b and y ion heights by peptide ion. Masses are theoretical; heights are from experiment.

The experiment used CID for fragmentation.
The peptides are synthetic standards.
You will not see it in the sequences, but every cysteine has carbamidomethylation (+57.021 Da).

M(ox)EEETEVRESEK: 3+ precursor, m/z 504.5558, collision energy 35
147.113 2 y1
276.155 11 y2
277.085 15 b2
324.669 8 y5^2
363.187 4 y3
374.203 90 y6^2
406.128 10 b3
438.725 24 y7^2
489.249 34 y8^2
535.170 5 b4
553.770 81 y9^2
575.240 6 b9^2
618.291 100 y10^2
618.756 81 b10^2
636.218 2 b5
648.331 2 y5
682.812 25 y11^2
683.277 26 b11^2
747.400 6 y6
765.261 5 b6
864.329 2 b7
977.490 1 y8
1020.430 1 b8

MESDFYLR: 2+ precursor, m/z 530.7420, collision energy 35
175.119 6 y1
261.090 28 b2
288.203 25 y2
348.122 6 b3
357.184 1 y5^2
451.266 15 y3
463.149 19 b4
465.222 4 y7^2
598.335 32 y4
610.218 5 b5
713.362 14 y5
773.281 2 b6
800.394 100 y6
886.365 3 b7
929.436 20 y7

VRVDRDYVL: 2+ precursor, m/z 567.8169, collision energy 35
231.170 2 y2
256.177 5 b2
313.690 9 b5^2
333.184 1 y5^2
355.245 1 b3
371.204 100 b6^2
394.234 1 y3
440.232 1 y7^2
452.735 16 b7^2
470.272 32 b4
502.270 21 b8^2
518.283 3 y8^2
626.373 2 b5
665.362 26 y5
741.400 2 b6
780.389 4 y6
879.457 15 y7
904.464 1 b7
1003.532 1 b8

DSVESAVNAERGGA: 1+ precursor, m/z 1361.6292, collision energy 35
431.177 1 b4
489.242 1 y5
518.209 1 b5
560.279 1 y6
589.246 1 b6
674.322 1 y7
688.315 1 b7
773.390 1 y8
802.358 1 b8
844.427 2 y9
873.395 1 b9
931.459 26 y10
1002.437 1 b10
1060.502 1 y11
1158.539 8 b11
1159.570 3 y12
1215.560 1 b12
1246.602 100 y13
1272.582 3 b13

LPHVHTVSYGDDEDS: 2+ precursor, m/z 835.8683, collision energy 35
348.203 2 b3
350.119 1 y3
392.727 1 b7^2
436.243 1 b8^2
447.271 5 b4
465.146 4 y4
546.285 2 b10^2
580.173 3 y5
584.330 7 b5
603.799 4 b11^2
637.195 11 y6
661.312 17 b12^2
662.270 2 y12^2
685.378 4 b6
725.833 40 b13^2
730.800 74 y13^2
779.326 21 y14^2
783.347 100 b14^2
784.446 38 b7
800.258 24 y7
871.478 11 b8
887.290 33 y8
986.359 5 y9
1034.542 19 b9
1087.406 5 y10
1091.563 5 b10
1206.590 13 b11
1224.465 5 y11
1321.617 7 b12
1323.534 4 y12
1450.660 1 b13
1460.592 3 y13
1565.687 1 b14

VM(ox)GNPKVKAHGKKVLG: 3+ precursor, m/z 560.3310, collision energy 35
189.123 3 y2
247.111 5 b2
288.192 2 y3
301.205 6 y6^2
369.735 9 y7^2
405.253 5 y8^2
416.287 1 y4
418.175 2 b4
435.747 15 b8^2
469.301 14 y9^2
471.266 6 b9^2
515.228 24 b5
518.835 14 y10^2
544.382 7 y5
601.403 21 y6
631.409 32 y12^2
632.353 10 b12^2
696.401 2 b13^2
716.941 100 y14^2
745.935 21 b14^2
790.459 17 y15^2
870.487 4 b8
937.594 5 y9
941.524 2 b9
1036.663 1 y10
1078.583 3 b10
1164.758 1 y11

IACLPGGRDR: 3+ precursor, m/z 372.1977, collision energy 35
175.119 1 y1
185.128 10 b2
252.138 1 y4^2
280.649 1 y5^2
329.175 6 y6^2
345.159 3 b3
385.717 10 y7^2
413.224 1 b8^2
446.247 1 y3
458.243 1 b4
465.732 100 y8^2
470.737 1 b9^2
501.251 25 y9^2
503.268 1 y4
555.296 1 b5
560.290 1 y5
612.317 1 b6
657.343 1 y6
770.427 1 y7
825.440 1 b8

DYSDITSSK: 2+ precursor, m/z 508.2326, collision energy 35
147.113 1 y1
211.616 1 y4^2
234.145 2 y2
268.158 1 y5^2
279.098 29 b2
321.177 8 y3
325.671 1 y6^2
366.130 6 b3
369.187 1 y7^2
422.225 14 y4
450.719 2 y8^2
481.157 4 b4
535.309 5 y5
594.241 7 b5
650.336 14 y6
695.288 4 b6
737.368 100 y7
782.320 1 b7
869.352 1 b8
900.431 1 y8

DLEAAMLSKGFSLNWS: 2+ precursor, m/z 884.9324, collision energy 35
292.129 3 y2
358.161 1 b3
406.172 12 y3
429.198 1 b4
480.247 1 b9^2
500.235 3 b5
513.256 1 y9^2
519.256 4 y4
582.292 1 b11^2
606.288 18 y5
631.276 5 b6
635.318 1 y11^2
682.350 2 b13^2
706.356 2 y13^2
739.371 5 b14^2
744.360 13 b7
753.357 4 y6
770.877 2 y14^2
810.378 15 y7
831.392 13 b8
832.411 100 b15^2
938.473 7 y8
959.487 7 b9
1016.508 3 b10
1025.505 13 y9
1138.589 5 y10
1163.577 53 b11
1250.609 9 b12
1269.630 3 y11
1340.667 1 y12
1363.693 37 b13
1411.704 1 y13
1477.736 12 b14
1540.746 1 y14

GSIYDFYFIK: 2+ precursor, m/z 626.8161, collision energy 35
258.145 7 b3
260.197 4 y2
359.202 1 y5^2
407.265 20 y3
421.208 10 b4
498.247 2 y7^2
536.235 8 b5
554.789 60 y8^2
570.329 14 y4
598.305 2 y9^2
683.304 9 b6
717.397 18 y5
832.424 52 y6
846.367 14 b7
993.435 5 b8
995.487 100 y7
1106.519 18 b9
1108.571 5 y8

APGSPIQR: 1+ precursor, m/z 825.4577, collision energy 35
303.178 3 y2
313.151 3 b4
410.203 3 b5
416.262 1 y3
513.314 19 y4
523.287 7 b6
600.346 20 y5
651.346 19 b7
657.368 100 y6
754.421 6 y7